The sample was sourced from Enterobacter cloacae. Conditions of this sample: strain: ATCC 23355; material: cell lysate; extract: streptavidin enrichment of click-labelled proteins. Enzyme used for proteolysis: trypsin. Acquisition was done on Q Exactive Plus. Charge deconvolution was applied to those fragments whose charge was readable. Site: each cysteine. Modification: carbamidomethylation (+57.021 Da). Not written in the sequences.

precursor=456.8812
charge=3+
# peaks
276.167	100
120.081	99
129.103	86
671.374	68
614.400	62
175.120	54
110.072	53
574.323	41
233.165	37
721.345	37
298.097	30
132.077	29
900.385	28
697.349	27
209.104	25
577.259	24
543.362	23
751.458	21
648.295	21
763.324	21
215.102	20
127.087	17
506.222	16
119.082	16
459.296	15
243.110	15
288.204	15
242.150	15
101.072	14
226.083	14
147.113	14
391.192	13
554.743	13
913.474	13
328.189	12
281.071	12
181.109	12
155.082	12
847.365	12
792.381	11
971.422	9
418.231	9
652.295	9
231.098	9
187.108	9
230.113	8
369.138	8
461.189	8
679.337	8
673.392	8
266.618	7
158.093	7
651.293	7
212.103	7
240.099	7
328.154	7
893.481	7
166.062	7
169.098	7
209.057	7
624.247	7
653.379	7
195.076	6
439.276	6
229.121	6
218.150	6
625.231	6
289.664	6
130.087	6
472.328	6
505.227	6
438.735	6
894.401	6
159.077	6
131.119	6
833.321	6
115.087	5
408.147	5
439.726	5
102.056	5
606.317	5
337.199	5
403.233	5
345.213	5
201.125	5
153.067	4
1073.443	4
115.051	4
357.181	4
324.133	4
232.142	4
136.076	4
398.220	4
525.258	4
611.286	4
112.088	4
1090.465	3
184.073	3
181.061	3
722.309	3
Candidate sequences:
1. FLHAHDAADDTR (prob. 99%)
Mods: none
Bond coverage: 11 of 11
Protein match: Isochorismate synthase MenF (menF, A0A7H8UF08)
Residues: 82-93
Neutral mass: 1367.622 Da
Order taken from the database: none
Fragment assignments:
110.07  immonium H
112.09  immonium R-NH3
120.08  immonium F
158.09  y1-NH3+
175.12  y1+
233.17  a2+
276.17  y2+
324.13  int. AHD
391.19  y3+
398.22  b3+
461.19  int. HAHD
506.22  y4+
554.74  y10++
577.26  y5+
606.32  b5+
611.29  y11++
648.30  y6+
721.35  b6+
763.32  y7+
792.38  b7+
900.39  y8+
971.42  y9+
1090.47  y10-H2O+